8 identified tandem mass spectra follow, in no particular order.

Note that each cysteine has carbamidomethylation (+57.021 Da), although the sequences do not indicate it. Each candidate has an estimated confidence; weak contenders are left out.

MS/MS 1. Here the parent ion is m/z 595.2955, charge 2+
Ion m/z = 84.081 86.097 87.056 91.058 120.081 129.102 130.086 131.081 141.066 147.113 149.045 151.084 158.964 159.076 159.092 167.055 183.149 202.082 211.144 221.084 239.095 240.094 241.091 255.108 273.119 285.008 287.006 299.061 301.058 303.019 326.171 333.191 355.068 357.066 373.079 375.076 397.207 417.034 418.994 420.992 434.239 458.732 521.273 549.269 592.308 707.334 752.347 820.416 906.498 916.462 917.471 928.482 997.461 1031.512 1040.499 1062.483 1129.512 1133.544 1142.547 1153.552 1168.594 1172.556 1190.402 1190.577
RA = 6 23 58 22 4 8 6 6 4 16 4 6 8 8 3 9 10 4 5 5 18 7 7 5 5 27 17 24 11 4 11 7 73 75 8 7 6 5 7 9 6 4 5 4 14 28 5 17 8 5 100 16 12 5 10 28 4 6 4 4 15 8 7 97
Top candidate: ASNPLDASTWK, very strong, 99%
Monoisotopic mass: 1188.5775 Da; Explained intensity: 36%
Fragment ions: y8 (917.471) | Imm-N (87.056) | y6 (707.334) | Imm-L/I (86.097) | y7 (820.416) | y1 (147.113) | y5 (592.308) | internal PLD (326.171) | b2 (159.076) | y1-H2O (129.102) | y2 (333.191) | a2 (131.081) | y1-NH3 (130.086) | internal PLDA (397.207) | Imm-K-NH3 (84.081) | y3 (434.239) | b3-H2O (255.108) | y4 (521.273) | b3 (273.119) | y9 (1031.512) | b2-H2O (141.066) | Imm-W (159.092)

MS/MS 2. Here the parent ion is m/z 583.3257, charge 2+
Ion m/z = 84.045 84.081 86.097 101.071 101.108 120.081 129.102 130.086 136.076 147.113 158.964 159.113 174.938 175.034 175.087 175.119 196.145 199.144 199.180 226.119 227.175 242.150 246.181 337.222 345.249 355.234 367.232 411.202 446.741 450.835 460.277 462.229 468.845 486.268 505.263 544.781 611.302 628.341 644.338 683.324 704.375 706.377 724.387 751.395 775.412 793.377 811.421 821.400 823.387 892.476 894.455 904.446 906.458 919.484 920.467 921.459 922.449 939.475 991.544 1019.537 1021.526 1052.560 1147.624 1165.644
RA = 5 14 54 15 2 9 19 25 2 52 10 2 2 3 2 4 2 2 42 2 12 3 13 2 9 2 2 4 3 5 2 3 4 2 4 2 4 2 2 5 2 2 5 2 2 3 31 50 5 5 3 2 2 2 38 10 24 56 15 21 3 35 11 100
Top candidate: LLQSIEDVVK plus a sodium ion in place of a proton (+21.982 Da), site not determined, strong, 90%
Fragment ions: p (1165.644) | y8 (939.475) | Imm-L/I (86.097) | y1 (147.113) | b7 (821.400) | a2 (199.180) | b8 (920.467) | y9 (1052.560) | y7 (811.421) | y1-NH3 (130.086) | y8-NH3 (922.449) | b9 (1019.537) | y1-H2O (129.102) | Imm-Q (101.071) | a9 (991.544) | Imm-K-NH3 (84.081) | y2 (246.181) | b2 (227.175) | y8-H2O (921.459) | y3 (345.249) | a8 (892.476) | y6 (724.387) | Imm-Q-NH3 (84.045) | y5 (611.302) | internal LQ (242.150) | b3 (355.234) | b6 (706.377) | internal VV (199.144) | y4 (460.277) | Imm-K (101.108) | b3-H2O (337.222)

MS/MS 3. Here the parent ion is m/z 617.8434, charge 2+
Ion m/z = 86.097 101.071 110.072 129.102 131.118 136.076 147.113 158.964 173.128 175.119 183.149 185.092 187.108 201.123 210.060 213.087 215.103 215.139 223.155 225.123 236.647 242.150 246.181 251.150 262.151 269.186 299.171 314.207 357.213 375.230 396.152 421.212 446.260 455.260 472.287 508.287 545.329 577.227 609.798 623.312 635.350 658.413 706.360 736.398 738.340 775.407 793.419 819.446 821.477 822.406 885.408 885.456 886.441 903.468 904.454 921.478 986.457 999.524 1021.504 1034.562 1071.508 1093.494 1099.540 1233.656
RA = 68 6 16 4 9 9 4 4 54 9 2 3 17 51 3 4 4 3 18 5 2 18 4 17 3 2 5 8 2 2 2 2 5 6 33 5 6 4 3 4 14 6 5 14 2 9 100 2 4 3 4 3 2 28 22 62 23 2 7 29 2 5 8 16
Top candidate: SIIQGTYPLSR, very strong, 99%
Monoisotopic mass: 1233.6717 Da; Explained intensity: 69%
Fragment ions: y7 (793.419) | Imm-L/I (86.097) | y8 (921.478) | a2 (173.128) | b2 (201.123) | y4 (472.287) | y9 (1034.562) | y8-H2O (903.468) | y8-NH3 (904.454) | internal IQ (242.150) | y5 (635.350) | y6 (736.398) | y1 (175.119) | y7-H2O (775.407) | Imm-Y (136.076) | b3 (314.207) | Imm-Q (101.071) | y4-NH3 (455.260) | internal IQG (299.171) | y2 (262.151) | y3 (375.230)

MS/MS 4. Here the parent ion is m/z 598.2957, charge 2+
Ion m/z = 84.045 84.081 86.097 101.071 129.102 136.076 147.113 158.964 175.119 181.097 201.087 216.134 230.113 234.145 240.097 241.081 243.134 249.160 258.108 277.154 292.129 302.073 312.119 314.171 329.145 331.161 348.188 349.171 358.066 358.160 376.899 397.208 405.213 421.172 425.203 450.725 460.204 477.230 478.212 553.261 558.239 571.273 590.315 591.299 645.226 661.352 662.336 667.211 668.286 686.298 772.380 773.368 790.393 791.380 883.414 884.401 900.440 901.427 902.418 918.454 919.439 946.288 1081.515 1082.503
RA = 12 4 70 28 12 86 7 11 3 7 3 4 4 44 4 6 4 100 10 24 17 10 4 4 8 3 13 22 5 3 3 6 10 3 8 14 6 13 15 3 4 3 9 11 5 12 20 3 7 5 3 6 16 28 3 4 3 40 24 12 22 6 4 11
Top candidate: LYQEALEN(deam)SK, strong, 95%
Monoisotopic mass: 1194.5768 Da; Explained intensity: 77%
Fragment ions: a2 (249.160) | Imm-Y (136.076) | Imm-L/I (86.097) | y2 (234.145) | y8-H2O (901.427) | Imm-Q (101.071) | y7 (791.380) | y8-NH3 (902.418) | b2 (277.154) | y3 (349.171) | y8 (919.439) | y6 (662.336) | internal YQ (292.129) | y4 (478.212) | Imm-E-H2O (84.045) | y1-H2O (129.102) | y5 (591.299) | y9 (1082.503) | internal QE (258.108) | b3 (405.213) | internal QEA (329.145) | y1 (147.113) | y7-H2O (773.368) | y4-H2O (460.204) | Imm-K-NH3 (84.081) | y2-H2O (216.134) | internal EAL (314.171) | internal QE-H2O (240.097) | internal LE (243.134) | internal QE-CO (230.113) | y3-H2O (331.161) | internal LEN(deam) (358.160) | internal YQE (421.172) | internal EA (201.087)

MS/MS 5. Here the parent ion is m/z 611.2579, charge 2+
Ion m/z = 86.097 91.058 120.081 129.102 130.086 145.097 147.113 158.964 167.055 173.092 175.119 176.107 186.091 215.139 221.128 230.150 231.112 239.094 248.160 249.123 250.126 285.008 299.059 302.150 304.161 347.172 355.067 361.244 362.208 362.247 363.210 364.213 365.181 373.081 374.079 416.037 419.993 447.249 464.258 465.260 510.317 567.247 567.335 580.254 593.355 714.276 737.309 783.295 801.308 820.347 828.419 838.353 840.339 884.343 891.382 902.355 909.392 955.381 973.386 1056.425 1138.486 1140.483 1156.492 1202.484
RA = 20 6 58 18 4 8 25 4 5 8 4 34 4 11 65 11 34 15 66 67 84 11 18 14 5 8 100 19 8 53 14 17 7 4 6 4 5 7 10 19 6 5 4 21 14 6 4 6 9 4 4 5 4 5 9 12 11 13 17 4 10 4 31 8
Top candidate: FTATSSM(ox)DW(diox)K, strong, 90%
Monoisotopic mass: 1220.5020 Da; Explained intensity: 36%
Fragment ions: b2 (249.123) | a2 (221.128) | Imm-F (120.081) | b2-H2O (231.112) | y1 (147.113) | y1-H2O (129.102) | y8 (973.386) | b3-H2O (302.150) | y8-H2O (955.381) | y7 (902.355) | y8-CH4SO (909.392) | y6 (801.308) | y2-H2O (347.172) | y2 (365.181) | y6-H2O (783.295) | y5 (714.276) | y7-CH4SO (838.353) | y7-H2O (884.343) | y1-NH3 (130.086) | y6-CH4SO (737.309) | y9-H2O (1056.425)

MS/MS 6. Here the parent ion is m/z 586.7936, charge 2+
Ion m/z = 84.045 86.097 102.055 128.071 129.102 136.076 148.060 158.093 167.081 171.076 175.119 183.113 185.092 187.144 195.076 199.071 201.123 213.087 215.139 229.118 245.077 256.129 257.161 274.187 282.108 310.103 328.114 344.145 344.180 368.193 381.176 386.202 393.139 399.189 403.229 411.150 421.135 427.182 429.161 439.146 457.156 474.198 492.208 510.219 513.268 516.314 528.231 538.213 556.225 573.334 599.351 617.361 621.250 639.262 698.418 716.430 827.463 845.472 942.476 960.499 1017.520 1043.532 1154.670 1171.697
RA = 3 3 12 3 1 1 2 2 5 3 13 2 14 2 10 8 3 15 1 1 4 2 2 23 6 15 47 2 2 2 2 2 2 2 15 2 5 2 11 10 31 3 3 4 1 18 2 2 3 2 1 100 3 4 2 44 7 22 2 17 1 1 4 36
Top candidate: (+26)-EGDEVTIEVR, strong, 85%
Monoisotopic mass: 1171.5721 Da; Explained intensity: 82%
Fragment ions: y5 (617.361) | b3 (328.114) | y6 (716.430) | b4 (457.156) | y2 (274.187) | y7 (845.472) | y4 (516.314) | y8 (960.499) | b3-H2O (310.103) | y3 (403.229) | b2 (213.087) | a2 (185.092) | y1 (175.119) | Imm-E (102.055) | a4 (429.161) | b4-H2O (439.146) | b2-H2O (195.076) | y7-H2O (827.463) | b6-H2O (639.262) | internal DE (245.077) | Imm-L/I (86.097) | internal VT (201.123) | b5 (556.225) | Imm-E-H2O (84.045) | a1 (128.071) | y2-NH3 (257.161) | internal TI-CO (187.144) | y1-NH3 (158.093) | a5 (528.231) | y3-NH3 (386.202) | internal VT-H2O (183.113) | internal TIE (344.180) | b5-H2O (538.213) | y6-H2O (698.418) | internal DEV (344.145) | y5-H2O (599.351) | internal TI (215.139) | internal EV (229.118) | y9 (1017.520)

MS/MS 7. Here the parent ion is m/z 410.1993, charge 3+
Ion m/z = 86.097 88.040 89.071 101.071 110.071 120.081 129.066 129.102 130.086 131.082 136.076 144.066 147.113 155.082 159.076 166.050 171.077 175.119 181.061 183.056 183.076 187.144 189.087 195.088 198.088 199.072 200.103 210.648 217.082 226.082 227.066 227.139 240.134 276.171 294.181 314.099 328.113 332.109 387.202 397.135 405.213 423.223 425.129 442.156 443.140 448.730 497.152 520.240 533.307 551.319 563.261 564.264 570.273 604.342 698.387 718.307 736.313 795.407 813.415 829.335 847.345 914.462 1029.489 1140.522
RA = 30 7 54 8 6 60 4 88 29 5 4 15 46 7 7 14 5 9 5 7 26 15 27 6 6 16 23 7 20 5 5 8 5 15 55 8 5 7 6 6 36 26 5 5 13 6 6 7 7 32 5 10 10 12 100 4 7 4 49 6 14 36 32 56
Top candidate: AQDTDFKEFK, very strong, 99%
Monoisotopic mass: 1227.5772 Da; Explained intensity: 71%
Fragment ions: y5 (698.387) | y1-H2O (129.102) | Imm-F (120.081) | y9-NH3 (1140.522) | y2 (294.181) | y6 (813.415) | y1 (147.113) | y3-H2O (405.213) | y7 (914.462) | y4 (551.319) | y8 (1029.489) | y1-NH3 (130.086) | internal DT-CO (189.087) | y3 (423.223) | b2-NH3 (183.076) | b2 (200.103) | internal DT (217.082) | internal DT-H2O (199.072) | y2-H2O (276.171) | y9-H2O 2+ (570.273) | internal DTD-H2O (314.099) | Imm-Q (101.071) | Imm-D (88.040) | internal DTD (332.109) | internal DFKE (520.240) | y4-H2O (533.307) | y7-H2O 2+ (448.730) | y6-H2O (795.407)

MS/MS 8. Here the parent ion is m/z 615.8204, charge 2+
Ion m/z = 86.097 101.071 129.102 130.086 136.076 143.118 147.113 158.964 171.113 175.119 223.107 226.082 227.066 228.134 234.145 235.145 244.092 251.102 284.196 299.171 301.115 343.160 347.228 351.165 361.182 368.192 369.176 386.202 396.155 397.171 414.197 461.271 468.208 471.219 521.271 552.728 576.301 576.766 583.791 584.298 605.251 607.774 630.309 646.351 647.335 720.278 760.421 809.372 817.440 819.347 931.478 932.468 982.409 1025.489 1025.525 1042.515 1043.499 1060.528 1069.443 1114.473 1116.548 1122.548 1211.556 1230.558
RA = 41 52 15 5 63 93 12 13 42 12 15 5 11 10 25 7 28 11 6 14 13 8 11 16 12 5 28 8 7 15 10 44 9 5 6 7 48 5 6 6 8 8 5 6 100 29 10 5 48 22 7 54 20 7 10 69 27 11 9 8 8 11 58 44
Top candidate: AVQDGIAN(deam)NLSK, strong, 85%; else AVQDGIANN(deam)LSK, very weak, 15%
Monoisotopic mass: 1229.6252 Da; Explained intensity: 63%
Fragment ions (top candidate): y6 (647.335) | a2 (143.118) | y10-H2O (1042.515) | y9 (932.468) | Imm-Q (101.071) | y8 (817.440) | y5 (576.301) | y4 (461.271) | b2 (171.113) | Imm-L/I (86.097) | internal QD (244.092) | y10-NH3 (1043.499) | y2 (234.145) | y1-H2O (129.102) | b4-NH3 (397.171) | b3 (299.171) | internal QDG (301.115) | y1 (147.113) | y3 (347.228) | y10 (1060.528) | y7 (760.421) | b4 (414.197) | internal VQ (228.134) | a4 (386.202) | internal VQD (343.160) | y2 13C (235.145) | b6 (584.298) | b5 (471.219) | y6-NH3 (630.309) | y1-NH3 (130.086)

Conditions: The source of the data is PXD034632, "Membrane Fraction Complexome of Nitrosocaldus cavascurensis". The sample under study is from Candidatus Nitrosocaldus cavascurensis. Digestion of the proteins employed trypsin. The peptides were measured on Q Exactive HF. Multiply charged fragments may be listed at their singly charged m/z, since the data were charge-deconvoluted.